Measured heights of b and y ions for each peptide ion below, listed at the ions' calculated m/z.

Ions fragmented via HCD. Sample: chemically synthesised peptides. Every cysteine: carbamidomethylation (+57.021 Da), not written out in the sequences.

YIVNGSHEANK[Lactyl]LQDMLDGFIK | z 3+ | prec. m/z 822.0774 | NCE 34
147.113(602) (y1)
260.197(401) (y2)
277.155(999) (b2)
376.223(35) (b3)
407.265(112) (y3)
464.287(985) (y4)
543.254(78) (b10^2)
579.314(476) (y5)
643.312(324) (b11^2)
692.398(417) (y6)
771.378(92) (b7)
823.438(491) (y7)
900.421(238) (b8)
915.956(59) (y15^2)
938.465(849) (y8)
971.458(196) (b9)
1045.005(129) (y18^2)
1066.524(709) (y9)
1085.501(537) (b10)
1094.539(337) (y19^2)
1179.608(365) (y10)
1285.617(378) (b11)
1379.724(103) (y11)
1398.701(106) (b12)
1493.767(122) (y12)
1564.804(152) (y13)
1693.847(87) (y14)

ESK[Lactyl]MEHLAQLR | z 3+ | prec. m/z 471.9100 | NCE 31
175.119(751) (y1)
217.082(59) (b2)
288.203(211) (y2)
369.224(684) (y6^2)
416.262(311) (y3)
433.746(322) (y7^2)
464.216(15) (b7^2)
487.299(999) (y4)
499.266(822) (y8^2)
599.324(482) (y9^2)
600.383(750) (y5)
642.840(128) (y10^2)
737.442(174) (y6)
866.484(75) (y7)
997.525(81) (y8)

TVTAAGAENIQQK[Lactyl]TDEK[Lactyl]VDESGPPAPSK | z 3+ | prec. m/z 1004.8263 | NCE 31
147.113(323) (y1)
201.123(157) (b2)
234.145(152) (y2)
302.171(167) (b3)
331.198(999) (y3)
402.235(98) (y4)
444.245(14) (b5)
572.304(74) (b7)
596.340(418) (y6)
642.328(55) (y12^2)
653.362(334) (y7)
740.394(201) (y8)
764.362(38) (y14^2)
800.894(71) (b15^2)
814.886(21) (y15^2)
815.389(113) (b9)
865.416(175) (b16^2)
869.436(128) (y9)
928.473(31) (b10)
965.474(42) (b17^2)
984.463(556) (y10)
1056.532(46) (b11)
1083.532(329) (y11)
1180.559(131) (b21^2)
1184.591(16) (b12)
1221.088(67) (y21^2)
1257.596(38) (b23^2)
1283.648(102) (y12)
1384.707(56) (b13)
1390.167(43) (b26^2)
1412.690(78) (y13)